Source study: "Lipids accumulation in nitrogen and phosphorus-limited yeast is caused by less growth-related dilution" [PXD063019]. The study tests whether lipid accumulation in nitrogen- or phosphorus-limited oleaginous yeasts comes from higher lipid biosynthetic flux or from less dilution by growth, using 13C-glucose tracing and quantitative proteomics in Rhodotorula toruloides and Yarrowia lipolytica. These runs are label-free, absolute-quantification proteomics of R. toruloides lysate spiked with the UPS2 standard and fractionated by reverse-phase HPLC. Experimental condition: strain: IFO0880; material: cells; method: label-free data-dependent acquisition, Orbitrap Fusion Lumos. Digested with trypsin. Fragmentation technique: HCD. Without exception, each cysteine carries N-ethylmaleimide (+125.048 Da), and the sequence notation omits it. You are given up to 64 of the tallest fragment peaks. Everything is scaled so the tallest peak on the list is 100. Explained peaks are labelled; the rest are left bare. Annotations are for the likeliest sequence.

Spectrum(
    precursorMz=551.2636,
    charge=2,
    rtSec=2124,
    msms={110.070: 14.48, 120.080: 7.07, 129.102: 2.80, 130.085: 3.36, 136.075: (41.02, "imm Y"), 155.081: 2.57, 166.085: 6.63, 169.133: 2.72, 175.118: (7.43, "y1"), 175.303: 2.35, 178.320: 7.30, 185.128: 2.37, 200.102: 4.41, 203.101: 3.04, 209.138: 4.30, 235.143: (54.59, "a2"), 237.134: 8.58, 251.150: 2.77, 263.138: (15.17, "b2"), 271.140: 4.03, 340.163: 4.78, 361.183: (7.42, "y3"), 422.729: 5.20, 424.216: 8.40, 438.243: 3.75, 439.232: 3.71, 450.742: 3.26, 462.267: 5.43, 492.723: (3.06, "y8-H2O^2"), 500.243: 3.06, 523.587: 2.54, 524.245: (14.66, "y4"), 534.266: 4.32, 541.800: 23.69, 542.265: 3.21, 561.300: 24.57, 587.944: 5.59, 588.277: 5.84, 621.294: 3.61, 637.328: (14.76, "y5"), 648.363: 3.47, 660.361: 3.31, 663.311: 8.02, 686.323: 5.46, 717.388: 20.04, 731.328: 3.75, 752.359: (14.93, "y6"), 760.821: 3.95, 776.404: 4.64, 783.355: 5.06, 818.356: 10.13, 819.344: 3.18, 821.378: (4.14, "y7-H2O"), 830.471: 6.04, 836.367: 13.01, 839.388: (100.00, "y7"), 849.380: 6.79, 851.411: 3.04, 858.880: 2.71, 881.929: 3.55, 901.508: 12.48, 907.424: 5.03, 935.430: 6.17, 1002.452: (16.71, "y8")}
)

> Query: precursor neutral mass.
Neutral mass = 2 × (m/z − 1.00728) = 1100.513 Da.

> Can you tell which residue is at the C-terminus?
Residue: arginine (R).

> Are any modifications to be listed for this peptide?
The answer is no.

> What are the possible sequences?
{"VYSDLYGER": 0.99}

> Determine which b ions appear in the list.
b2.

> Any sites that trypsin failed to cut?
Zero missed sites.

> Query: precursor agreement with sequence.
Compared with the calculated m/z (551.2642), the error amounts to -1.1 ppm.

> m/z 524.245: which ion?
The peak at m/z 524.245 is assigned to y4, which represents the last 4 residues (YGER), charge 1+.